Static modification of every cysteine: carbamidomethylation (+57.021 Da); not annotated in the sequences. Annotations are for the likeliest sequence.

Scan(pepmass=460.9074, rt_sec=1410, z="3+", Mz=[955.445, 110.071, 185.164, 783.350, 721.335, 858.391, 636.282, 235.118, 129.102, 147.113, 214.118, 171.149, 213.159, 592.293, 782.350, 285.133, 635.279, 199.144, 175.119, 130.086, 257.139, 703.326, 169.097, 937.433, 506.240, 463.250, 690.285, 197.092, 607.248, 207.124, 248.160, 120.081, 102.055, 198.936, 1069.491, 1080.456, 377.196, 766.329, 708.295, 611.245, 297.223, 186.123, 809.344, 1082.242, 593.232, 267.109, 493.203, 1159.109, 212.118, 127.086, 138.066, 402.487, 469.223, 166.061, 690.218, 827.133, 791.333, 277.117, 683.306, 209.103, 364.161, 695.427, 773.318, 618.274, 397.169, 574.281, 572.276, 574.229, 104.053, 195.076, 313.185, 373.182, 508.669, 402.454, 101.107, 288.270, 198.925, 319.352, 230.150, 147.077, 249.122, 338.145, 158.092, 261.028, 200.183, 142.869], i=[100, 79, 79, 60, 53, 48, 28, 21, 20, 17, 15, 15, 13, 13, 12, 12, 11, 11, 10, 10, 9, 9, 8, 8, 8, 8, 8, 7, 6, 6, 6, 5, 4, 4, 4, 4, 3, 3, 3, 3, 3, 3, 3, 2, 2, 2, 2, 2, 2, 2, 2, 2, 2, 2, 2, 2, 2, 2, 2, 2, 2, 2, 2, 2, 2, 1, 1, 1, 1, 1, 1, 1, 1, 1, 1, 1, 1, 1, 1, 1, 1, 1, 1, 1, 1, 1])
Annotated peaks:
imm. K 101.107
imm. E 102.055
imm. H 110.071
y1-H2O 129.102
y1-NH3 130.086
y1 147.113
internal VV-CO 171.149
a2 185.164
internal VN-CO 186.123
internal VV 199.144
internal PH-CO 207.124
b2 213.159
internal VN 214.118
y2-H2O 230.150
internal PH 235.118
y2 248.160
internal HE 267.109
internal VVN 313.185
internal PHE 364.161
y4 463.250
y8-H2O++ 469.223
internal PHEE 493.203
y5-H2O 574.281
y5 592.293
internal PHEEN 607.248
y6-H2O 703.326
internal PHEENT 708.295
y6 721.335
y7 858.391
y8-H2O 937.433
y8 955.445
y9 1069.491
Best hit: LVVNPHEENTTK
Est. probability: 99%
Modified residues: none
Mass error: -3.0 ppm
Share of listed intensity explained: 69%
Bonds covered: 9 of 11
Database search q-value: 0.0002
Protein's organism: Schistosoma mansoni
Observed mass: 1379.700 Da
Stretches of unproven order: L1-V2, N9-T10
Probably mixed in: HFEEAMR (2+), giving y1 175.119, b2 285.133, y3 377.196, y4 506.240, y5 635.279, y6 782.350

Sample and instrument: The biological source of the sample is Schistosoma mansoni. The sample: material: esophageal fragment of adult worm; time: adult, 45 days after mouse infection. For digestion, trypsin was used. Instrument | Q Exactive HF.